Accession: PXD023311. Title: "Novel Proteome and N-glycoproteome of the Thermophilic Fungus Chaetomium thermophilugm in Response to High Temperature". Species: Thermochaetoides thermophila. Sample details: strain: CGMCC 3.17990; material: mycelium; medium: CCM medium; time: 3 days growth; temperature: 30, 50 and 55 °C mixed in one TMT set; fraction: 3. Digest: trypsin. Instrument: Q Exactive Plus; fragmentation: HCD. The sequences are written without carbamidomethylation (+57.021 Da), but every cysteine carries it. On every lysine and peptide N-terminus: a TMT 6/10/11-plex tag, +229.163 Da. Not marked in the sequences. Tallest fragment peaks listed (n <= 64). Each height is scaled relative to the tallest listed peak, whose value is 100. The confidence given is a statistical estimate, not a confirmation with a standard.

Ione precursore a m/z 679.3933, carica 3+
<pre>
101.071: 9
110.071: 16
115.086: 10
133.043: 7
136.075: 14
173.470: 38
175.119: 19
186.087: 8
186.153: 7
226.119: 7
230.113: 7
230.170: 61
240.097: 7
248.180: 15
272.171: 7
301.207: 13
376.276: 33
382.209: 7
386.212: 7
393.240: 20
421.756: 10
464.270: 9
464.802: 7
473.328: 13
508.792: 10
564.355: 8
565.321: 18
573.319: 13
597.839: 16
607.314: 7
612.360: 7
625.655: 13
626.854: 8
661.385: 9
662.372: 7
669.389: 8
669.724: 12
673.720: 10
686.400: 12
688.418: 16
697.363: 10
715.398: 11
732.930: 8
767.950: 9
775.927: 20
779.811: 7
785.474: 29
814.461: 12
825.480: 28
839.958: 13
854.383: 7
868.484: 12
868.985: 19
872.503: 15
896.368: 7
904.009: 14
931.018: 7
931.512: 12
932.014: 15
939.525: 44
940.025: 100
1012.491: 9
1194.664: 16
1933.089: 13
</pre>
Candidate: ASNAIRPPQSPPSQK - near certain, 99%
Theoretical neutral mass: 2035.1580 Da | Precursor mass error: +0.0 ppm | Protein match: phosphoserine phosphatase (CTHT_0012220, G0S137) | Protein positions: 114-128 | Order not shown by the fragments: S2-N3, P7-Q9, P12-Q14
Annotated peaks:
ion	m/z
y(1)	376.276
y(4)	688.418
y(5)	785.474
y(5)++	393.240
y(6)	872.503
y(9)	1194.664
y(9)++	597.839
y(12)++	767.950
y(14)++	868.484
b(1)	301.207
b(4)	573.319
b(5)	686.400
b(6)++	421.756
b(6)-NH3	825.480
p-NH3+++	673.720
imm. Q	101.071
whole tag	230.170
y(14)++ M+1	868.985